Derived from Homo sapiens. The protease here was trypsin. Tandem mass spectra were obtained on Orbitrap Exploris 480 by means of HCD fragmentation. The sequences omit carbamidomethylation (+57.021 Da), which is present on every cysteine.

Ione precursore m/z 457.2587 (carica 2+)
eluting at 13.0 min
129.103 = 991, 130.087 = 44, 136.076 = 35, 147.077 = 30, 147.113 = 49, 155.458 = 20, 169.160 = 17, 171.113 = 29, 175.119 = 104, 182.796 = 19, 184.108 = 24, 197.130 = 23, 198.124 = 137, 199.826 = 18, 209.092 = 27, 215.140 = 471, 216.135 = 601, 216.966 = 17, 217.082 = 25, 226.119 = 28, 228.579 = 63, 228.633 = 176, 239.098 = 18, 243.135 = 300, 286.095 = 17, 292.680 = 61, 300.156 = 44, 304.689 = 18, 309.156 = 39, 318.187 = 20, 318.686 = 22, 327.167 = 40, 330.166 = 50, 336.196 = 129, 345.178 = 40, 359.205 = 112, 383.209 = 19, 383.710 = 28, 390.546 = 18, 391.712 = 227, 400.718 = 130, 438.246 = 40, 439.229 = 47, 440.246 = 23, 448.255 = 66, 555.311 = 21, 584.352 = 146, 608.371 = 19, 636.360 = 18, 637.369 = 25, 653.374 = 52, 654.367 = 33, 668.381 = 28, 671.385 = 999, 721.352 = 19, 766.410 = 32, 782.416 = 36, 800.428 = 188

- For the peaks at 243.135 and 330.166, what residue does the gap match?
  Delta = 87.031; match: serine (S) (residue mass 87.032).

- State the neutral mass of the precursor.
  912.503 Da; that is (m/z − 1.00728) times 2.

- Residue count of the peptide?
  Residue count: 8.

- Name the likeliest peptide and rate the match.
  LESKPPSR
P(correct): 0.99
Not ruled out: -

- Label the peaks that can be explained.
    175.119 y1
  359.205 y3
  228.633 y4 2+
  584.352 y5
  292.680 y5 2+
  671.385 y6
  336.196 y6 2+
  800.428 y7
  400.718 y7 2+
  243.135 b2
  330.166 b3
  555.311 b5
  438.246 y4-H2O
  439.229 y4-NH3
  653.374 y6-H2O
  782.416 y7-H2O
  391.712 y7-H2O 2+
  215.140 a2
  448.255 precursor-H2O 2+
  198.124 int SK-H2O
  216.135 int SK
  217.082 int ES
  327.167 int ESK-H2O
  345.178 int ESK

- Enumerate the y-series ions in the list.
  y1, y3, y4, y5, y6 and y7.

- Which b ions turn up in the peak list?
  b2, b3 and b5.

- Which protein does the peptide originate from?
  ATP-dependent RNA helicase DHX30 (DHX30, Q7L2E3), residues 521 to 528.